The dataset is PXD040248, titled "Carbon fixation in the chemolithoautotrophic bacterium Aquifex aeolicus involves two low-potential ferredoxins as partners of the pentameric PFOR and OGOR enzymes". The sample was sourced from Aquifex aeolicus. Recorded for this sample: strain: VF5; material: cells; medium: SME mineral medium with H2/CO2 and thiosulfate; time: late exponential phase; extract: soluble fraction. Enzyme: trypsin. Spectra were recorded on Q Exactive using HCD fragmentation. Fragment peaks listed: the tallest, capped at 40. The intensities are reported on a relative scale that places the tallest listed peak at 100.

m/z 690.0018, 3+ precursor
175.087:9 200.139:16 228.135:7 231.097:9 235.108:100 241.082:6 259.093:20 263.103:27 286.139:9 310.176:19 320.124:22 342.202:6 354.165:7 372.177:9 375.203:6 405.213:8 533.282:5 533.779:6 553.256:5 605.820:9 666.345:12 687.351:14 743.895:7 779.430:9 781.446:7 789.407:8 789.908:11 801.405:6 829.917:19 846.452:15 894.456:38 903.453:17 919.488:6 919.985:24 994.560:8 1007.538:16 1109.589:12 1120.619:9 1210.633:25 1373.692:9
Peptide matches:
1. DFFGDLYTDVNTKEIYK: very high, 99%
PTMs: none | Molecular formula: C96H138N20O31 | Explained intensity: 53% | Cleavages seen: 10 of 16 | Species: Aquifex aeolicus | Observed mass: 2066.984 Da
What each peak is: a2 (235.108), b2 (263.103), internal-GDL (286.139), y2 (310.176), internal-FGD (320.124), y10^2 (605.820), y11^2 (687.351), y12^2 (743.895), y6 (781.446), y13^2 (801.405), y14^2 (829.917), y15^2 (903.453), y8 (994.560), y9 (1109.589), y10 (1210.633), y11 (1373.692)
Another precursor seems to contribute: EELIDILQDYK [z=2] - b2 (259.093), b3 (372.177), y5 (666.345), y6 (779.430), y7 (894.456), y8 (1007.538), y9 (1120.619)